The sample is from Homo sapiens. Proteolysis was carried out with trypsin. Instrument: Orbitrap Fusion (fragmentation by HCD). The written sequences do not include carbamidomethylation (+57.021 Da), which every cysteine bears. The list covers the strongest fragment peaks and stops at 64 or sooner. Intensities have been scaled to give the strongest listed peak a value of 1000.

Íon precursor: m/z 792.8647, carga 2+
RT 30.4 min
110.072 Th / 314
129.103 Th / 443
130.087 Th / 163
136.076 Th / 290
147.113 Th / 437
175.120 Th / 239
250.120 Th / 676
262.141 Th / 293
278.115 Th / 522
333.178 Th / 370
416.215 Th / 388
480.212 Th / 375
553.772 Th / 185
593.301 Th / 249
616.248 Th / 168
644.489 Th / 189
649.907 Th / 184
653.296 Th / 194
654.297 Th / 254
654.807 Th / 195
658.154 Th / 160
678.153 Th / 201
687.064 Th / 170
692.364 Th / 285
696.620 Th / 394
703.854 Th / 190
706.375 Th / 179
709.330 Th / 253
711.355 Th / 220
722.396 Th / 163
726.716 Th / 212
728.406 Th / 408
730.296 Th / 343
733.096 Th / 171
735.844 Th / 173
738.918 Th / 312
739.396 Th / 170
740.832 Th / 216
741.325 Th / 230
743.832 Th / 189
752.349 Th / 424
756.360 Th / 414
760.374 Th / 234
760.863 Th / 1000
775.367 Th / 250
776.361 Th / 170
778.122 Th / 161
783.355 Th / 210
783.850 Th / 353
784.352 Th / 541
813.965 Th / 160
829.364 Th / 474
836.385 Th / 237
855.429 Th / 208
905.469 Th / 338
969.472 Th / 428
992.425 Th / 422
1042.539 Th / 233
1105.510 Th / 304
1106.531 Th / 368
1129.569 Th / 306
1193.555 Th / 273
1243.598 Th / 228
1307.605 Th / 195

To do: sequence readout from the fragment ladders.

Neutral mass 1583.715 Da (precursor m/z 792.8647, 2+).

For the y series, read from the C-terminus and start from water plus a proton (19.018):
y1 147.113: +128.095 = K
y2 262.141: +115.028 = D
y3 333.178: +71.037 = A
y4 480.212: +147.034 = M(+15.99)
y5 593.301: +113.089 = L/I
y6 756.360: +163.059 = Y
y7 855.429: +99.069 = V
y8 969.472: +114.043 = N
y9 1106.531: +137.059 = H
y10 1193.555: +87.024 = S
y11 1307.605: +114.050 = N
How far from the last y ion to MH+? 277.12 = possibly N + Y

b series read N-terminus first; origin at a proton (1.007):
b2 278.115: +277.108 = possibly N + Y
b? 616.248: +338.133 = a gap, not read here
b? 730.296: +114.048 = N
b? 829.364: +99.068 = V
b? 992.425: +163.061 = Y
b? 1105.510: +113.085 = L/I

So far the sequence reads (277.108 Da)NSHNVYLM[Oxidation]ADK, with masses in place of the unread parts. L = Leu or Ile.

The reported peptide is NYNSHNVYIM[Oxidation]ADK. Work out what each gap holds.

The gap of 277.108 is NY, calculated 277.106.
Calculated mass 1583.704 Da; observed 1583.715 Da.

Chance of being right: 0.99
Assignments:
| m/z | ion |
|---|---|
| 110.072 | Imm-H |
| 129.103 | y1-H2O+ |
| 130.087 | y1-NH3+ |
| 136.076 | Imm-Y |
| 147.113 | y1+ |
| 250.120 | a2+ |
| 262.141 | y2+ |
| 278.115 | b2+ |
| 333.178 | y3+ |
| 416.215 | y4-CH4SO+ |
| 480.212 | y4+ |
| 553.772 | y9++ |
| 593.301 | y5+ |
| 616.248 | b5+ |
| 653.296 | b11-H2O++ |
| 654.297 | y11++ |
| 692.364 | y6-CH4SO+ |
| 730.296 | b6+ |
| 735.844 | y12++ |
| 756.360 | y6+ |
| 760.863 | prec-CH4SO++ |
| 783.850 | prec-H2O++ |
| 784.352 | prec-NH3++ |
| 829.364 | b7+ |
| 855.429 | y7+ |
| 905.469 | y8-CH4SO+ |
| 969.472 | y8+ |
| 992.425 | b8+ |
| 1042.539 | y9-CH4SO+ |
| 1105.510 | b9+ |
| 1106.531 | y9+ |
| 1129.569 | y10-CH4SO+ |
| 1193.555 | y10+ |
| 1307.605 | y11+ |